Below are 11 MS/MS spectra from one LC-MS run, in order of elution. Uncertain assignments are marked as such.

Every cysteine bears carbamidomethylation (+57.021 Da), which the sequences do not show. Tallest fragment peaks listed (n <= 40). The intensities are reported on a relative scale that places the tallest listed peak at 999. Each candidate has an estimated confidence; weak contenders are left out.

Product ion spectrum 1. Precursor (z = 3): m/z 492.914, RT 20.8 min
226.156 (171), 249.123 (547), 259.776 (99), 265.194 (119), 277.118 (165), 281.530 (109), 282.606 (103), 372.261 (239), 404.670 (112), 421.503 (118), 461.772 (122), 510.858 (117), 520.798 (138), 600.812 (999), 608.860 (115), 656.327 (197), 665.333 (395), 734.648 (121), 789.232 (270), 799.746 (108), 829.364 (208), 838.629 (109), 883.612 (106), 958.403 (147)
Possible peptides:
  FECTQRPGEPKK	fairly high, 90%
Explained intensity: 58% | Protein's organism: Chaetomium thermophilum | Observed mass: 1475.720 Da
Interpreted peaks: 372.261 -> y_3, 520.798 -> y_9²⁺, 600.812 -> y_10²⁺, 665.333 -> y_11²⁺, 277.118 -> b_2, 656.327 -> y_11-H2O²⁺, 249.123 -> a_2, 226.156 -> int(PK)

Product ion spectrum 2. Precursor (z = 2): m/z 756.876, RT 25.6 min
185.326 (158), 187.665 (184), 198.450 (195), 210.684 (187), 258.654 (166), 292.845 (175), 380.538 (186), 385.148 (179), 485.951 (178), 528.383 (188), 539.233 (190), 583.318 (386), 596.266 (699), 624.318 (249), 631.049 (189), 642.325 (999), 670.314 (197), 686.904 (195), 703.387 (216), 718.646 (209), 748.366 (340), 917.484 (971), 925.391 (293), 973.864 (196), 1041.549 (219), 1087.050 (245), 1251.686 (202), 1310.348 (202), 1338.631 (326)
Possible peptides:
  GVFKRDVDEYER	fairly high, 90%
Explained intensity: 37% | Protein's organism: Chaetomium thermophilum | Observed mass: 1511.737 Da
Interpreted peaks: 596.266 -> y_4, 925.391 -> y_7, 703.387 -> b_6, 917.484 -> b_8, 1338.631 -> b_11, 670.314 -> y_10-NH3²⁺, 748.366 -> precursor-NH3²⁺

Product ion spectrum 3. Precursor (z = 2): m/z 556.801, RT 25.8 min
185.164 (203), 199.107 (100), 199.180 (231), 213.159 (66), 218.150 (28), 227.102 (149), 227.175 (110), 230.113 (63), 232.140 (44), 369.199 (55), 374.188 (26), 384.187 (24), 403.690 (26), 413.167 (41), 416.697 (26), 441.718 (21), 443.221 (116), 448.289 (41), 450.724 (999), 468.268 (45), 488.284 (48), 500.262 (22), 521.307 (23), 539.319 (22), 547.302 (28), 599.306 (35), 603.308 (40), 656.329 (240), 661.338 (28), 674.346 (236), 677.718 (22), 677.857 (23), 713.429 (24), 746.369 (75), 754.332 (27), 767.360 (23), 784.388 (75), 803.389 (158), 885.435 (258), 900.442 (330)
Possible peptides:
  LVPEADAAQAK	high, 99%
Explained intensity: 65% | Protein's organism: Chaetomium thermophilum | Observed mass: 1111.587 Da
Interpreted peaks: 218.150 -> y_2, 488.284 -> y_5, 603.308 -> y_6, 674.346 -> y_7, 803.389 -> y_8, 900.442 -> y_9, 450.724 -> y_9²⁺, 500.262 -> y_10²⁺, 213.159 -> b_2, 656.329 -> y_7-H2O, 441.718 -> y_9-H2O²⁺, 185.164 -> a_2, 199.107 -> int(PE-CO), 227.102 -> int(PE), 413.167 -> int(PEAD)

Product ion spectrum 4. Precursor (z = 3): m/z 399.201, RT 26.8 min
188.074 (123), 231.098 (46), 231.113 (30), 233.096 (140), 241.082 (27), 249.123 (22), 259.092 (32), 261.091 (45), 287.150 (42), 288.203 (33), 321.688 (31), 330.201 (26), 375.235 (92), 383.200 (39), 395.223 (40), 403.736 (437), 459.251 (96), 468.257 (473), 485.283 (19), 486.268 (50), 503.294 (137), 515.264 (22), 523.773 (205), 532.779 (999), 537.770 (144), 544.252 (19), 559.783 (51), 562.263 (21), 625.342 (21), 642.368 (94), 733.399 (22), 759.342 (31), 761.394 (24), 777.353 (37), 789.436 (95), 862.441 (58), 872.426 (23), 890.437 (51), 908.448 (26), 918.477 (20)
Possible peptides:
  MEEFRQSLR	high, 99%
Explained intensity: 80% | Protein's organism: Chaetomium thermophilum | Observed mass: 1194.581 Da
Interpreted peaks: 288.203 -> y_2, 375.235 -> y_3, 503.294 -> y_4, 330.201 -> y_5²⁺, 403.736 -> y_6²⁺, 468.257 -> y_7²⁺, 532.779 -> y_8²⁺, 261.091 -> b_2, 485.283 -> y_4-H2O, 486.268 -> y_4-NH3, 642.368 -> y_5-NH3, 321.688 -> y_5-NH3²⁺, 789.436 -> y_6-NH3, 395.223 -> y_6-NH3²⁺, 918.477 -> y_7-NH3, 459.251 -> y_7-H2O²⁺, 523.773 -> y_8-H2O²⁺, 233.096 -> a_2, 231.098 -> int(EE-CO), 241.082 -> int(EE-H2O), 259.092 -> int(EE), 562.263 -> int(EEFR)

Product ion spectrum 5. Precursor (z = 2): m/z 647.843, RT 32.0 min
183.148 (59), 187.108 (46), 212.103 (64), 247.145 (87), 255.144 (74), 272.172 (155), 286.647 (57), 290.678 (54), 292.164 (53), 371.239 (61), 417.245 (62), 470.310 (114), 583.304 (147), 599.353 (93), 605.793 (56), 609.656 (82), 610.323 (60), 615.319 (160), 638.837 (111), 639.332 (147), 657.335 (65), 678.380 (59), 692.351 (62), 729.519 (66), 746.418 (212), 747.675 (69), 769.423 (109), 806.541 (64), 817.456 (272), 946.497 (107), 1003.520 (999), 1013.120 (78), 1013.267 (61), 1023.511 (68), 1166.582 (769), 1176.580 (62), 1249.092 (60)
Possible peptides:
  KYGEAFEVVPR	high, 99%
Explained intensity: 66% | Protein's organism: Chaetomium thermophilum | Observed mass: 1293.671 Da
Interpreted peaks: 272.172 -> y_2, 371.239 -> y_3, 470.310 -> y_4, 599.353 -> y_5, 746.418 -> y_6, 817.456 -> y_7, 946.497 -> y_8, 1003.520 -> y_9, 1166.582 -> y_10, 292.164 -> b_2, 1023.511 -> b_9, 255.144 -> y_2-NH3, 638.837 -> precursor-H2O²⁺, 639.332 -> precursor-NH3²⁺

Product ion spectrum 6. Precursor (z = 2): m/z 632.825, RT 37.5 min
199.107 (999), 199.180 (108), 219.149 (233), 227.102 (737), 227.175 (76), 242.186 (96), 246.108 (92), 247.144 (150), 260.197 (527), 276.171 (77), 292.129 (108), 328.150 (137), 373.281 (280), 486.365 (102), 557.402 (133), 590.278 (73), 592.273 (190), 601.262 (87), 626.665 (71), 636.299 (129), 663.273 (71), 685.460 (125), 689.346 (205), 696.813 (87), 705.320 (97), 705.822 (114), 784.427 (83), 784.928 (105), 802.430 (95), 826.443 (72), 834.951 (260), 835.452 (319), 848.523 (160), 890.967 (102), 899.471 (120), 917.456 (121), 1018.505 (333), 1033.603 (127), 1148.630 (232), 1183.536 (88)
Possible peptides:
  VFTDIVDDAAAK	fairly high, 90%
Explained intensity: 17% | Protein's organism: Chaetomium thermophilum | Observed mass: 1263.635 Da
Interpreted peaks: 590.278 -> y_6, 689.346 -> y_7, 802.430 -> y_8, 917.456 -> y_9, 1018.505 -> y_10, 247.144 -> b_2, 219.149 -> a_2

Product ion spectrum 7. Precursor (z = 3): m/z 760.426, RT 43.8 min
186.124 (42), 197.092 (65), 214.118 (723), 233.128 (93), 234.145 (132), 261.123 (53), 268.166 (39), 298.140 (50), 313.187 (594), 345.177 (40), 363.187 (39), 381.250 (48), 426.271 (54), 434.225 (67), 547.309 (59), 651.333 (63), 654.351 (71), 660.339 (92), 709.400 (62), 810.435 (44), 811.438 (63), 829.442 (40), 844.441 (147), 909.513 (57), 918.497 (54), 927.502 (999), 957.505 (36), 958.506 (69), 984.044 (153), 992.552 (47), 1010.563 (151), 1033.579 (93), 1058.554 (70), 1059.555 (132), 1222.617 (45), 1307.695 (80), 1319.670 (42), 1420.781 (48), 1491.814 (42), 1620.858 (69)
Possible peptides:
  VNVIPVIGRADSLTPAELAESK	fairly high, 90%
Explained intensity: 69% | Protein's organism: Chaetomium thermophilum | Observed mass: 2278.256 Da
Interpreted peaks: 234.145 -> y_2, 363.187 -> y_3, 434.225 -> y_4, 547.309 -> y_5, 844.441 -> y_8, 829.442 -> y_16²⁺, 927.502 -> y_18²⁺, 984.044 -> y_19²⁺, 1033.579 -> y_20²⁺, 214.118 -> b_2, 313.187 -> b_3, 426.271 -> b_4, 345.177 -> y_3-H2O, 918.497 -> y_18-H2O²⁺, 197.092 -> b_2-NH3, 186.124 -> a_2, 298.140 -> int(PAE)

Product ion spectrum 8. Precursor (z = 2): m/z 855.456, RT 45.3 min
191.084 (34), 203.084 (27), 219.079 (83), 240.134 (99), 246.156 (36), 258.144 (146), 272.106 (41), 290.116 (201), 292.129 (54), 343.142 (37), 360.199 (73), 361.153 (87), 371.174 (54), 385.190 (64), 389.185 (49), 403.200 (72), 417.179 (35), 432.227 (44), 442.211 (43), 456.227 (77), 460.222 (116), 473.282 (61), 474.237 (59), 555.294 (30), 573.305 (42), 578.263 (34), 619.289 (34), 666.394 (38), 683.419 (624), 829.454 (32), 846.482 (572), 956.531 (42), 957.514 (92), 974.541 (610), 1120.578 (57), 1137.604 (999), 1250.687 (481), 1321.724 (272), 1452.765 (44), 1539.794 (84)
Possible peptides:
  AVSMALYQYPILNAR	high, 99%
Explained intensity: 92% | Protein's organism: Chaetomium thermophilum | Observed mass: 1708.897 Da
Interpreted peaks: 246.156 -> y_2, 360.199 -> y_3, 473.282 -> y_4, 683.419 -> y_6, 846.482 -> y_7, 974.541 -> y_8, 1137.604 -> y_9, 1250.687 -> y_10, 1321.724 -> y_11, 1452.765 -> y_12, 1539.794 -> y_13, 258.144 -> b_3, 389.185 -> b_4, 460.222 -> b_5, 573.305 -> b_6, 666.394 -> y_6-NH3, 829.454 -> y_7-NH3, 957.514 -> y_8-NH3, 1120.578 -> y_9-NH3, 240.134 -> b_3-H2O, 371.174 -> b_4-H2O, 442.211 -> b_5-H2O, 555.294 -> b_6-H2O, 432.227 -> a_5, 191.084 -> int(SM-CO), 203.084 -> int(MA), 219.079 -> int(SM), 272.106 -> int(SMA-H2O), 290.116 -> int(SMA), 292.129 -> int(YQ), 403.200 -> int(SMAL)

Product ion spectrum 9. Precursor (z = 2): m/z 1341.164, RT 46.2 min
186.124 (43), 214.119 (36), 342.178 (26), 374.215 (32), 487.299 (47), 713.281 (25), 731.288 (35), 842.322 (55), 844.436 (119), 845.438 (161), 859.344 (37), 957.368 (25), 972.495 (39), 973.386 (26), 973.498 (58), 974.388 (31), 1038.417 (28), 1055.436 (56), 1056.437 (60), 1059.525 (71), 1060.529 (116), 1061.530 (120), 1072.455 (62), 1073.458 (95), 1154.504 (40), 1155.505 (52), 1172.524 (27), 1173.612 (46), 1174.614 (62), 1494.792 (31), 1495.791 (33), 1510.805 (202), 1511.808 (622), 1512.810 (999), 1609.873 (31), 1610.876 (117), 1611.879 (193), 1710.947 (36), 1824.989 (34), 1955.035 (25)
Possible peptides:
  NVQDGSEENVVPAGLISGAPMELQAR	fairly high, 90%
Explained intensity: 28% | Protein's organism: Chaetomium thermophilum | Observed mass: 2680.313 Da
Interpreted peaks: 374.215 -> y_3, 487.299 -> y_4, 844.436 -> y_7, 972.495 -> y_9, 1059.525 -> y_10, 1510.805 -> y_15, 1609.873 -> y_16, 214.119 -> b_2, 342.178 -> b_3, 859.344 -> b_8, 973.386 -> b_9, 1072.455 -> b_10, 713.281 -> b_7-NH3, 842.322 -> b_8-NH3, 1055.436 -> b_10-NH3, 1154.504 -> b_11-NH3, 186.124 -> a_2, 974.388 -> b_9+i, 1056.437 -> b_10-NH3+i, 1155.505 -> b_11-NH3+i

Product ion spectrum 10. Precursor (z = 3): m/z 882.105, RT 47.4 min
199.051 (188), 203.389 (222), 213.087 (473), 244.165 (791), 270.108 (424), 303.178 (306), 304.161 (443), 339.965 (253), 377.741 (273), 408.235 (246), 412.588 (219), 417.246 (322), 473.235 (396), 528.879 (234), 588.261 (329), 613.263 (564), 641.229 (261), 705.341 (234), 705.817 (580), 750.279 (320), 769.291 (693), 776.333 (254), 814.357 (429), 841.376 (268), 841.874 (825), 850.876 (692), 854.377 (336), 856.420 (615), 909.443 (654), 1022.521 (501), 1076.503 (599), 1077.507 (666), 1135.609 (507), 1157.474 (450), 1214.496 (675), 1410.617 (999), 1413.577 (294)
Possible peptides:
  HFLPTTPDLLVPVGPDMPEDGPDGK	fairly high, 90%
Explained intensity: 36% | Protein's organism: Chaetomium thermophilum | Observed mass: 2643.293 Da
Interpreted peaks: 473.235 -> y_5, 588.261 -> y_6, 814.357 -> y_8, 1157.474 -> y_11, 1214.496 -> y_12, 1410.617 -> y_14, 705.817 -> y_14²⁺, 909.443 -> b_8, 1022.521 -> b_9, 1135.609 -> b_10, 270.108 -> int(GPD)

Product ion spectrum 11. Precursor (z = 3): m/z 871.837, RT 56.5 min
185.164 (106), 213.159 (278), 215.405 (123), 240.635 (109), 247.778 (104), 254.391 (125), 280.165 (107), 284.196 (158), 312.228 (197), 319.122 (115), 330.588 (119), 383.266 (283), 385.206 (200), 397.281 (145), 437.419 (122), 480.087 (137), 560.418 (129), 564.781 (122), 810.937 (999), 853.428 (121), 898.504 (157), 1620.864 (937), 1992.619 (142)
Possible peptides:
  LVVALPSISIPPSVADGVATTLSHLR	low, 60%
  something else	low, 40%
Observed mass: 2612.489 Da
Interpreted peaks: 898.504 -> y_8, 1620.864 -> y_16, 810.937 -> y_16²⁺, 213.159 -> b_2, 312.228 -> b_3, 383.266 -> b_4, 185.164 -> a_2, 284.196 -> int(VAL), 385.206 -> int(PSIS)

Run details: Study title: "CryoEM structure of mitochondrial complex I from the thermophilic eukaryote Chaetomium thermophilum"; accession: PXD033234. Species: Thermochaetoides thermophila. Conditions of this sample: material: purified mitochondrial complex I. Cleaved with trypsin. MS/MS on Orbitrap Fusion Lumos, fragmentation by HCD.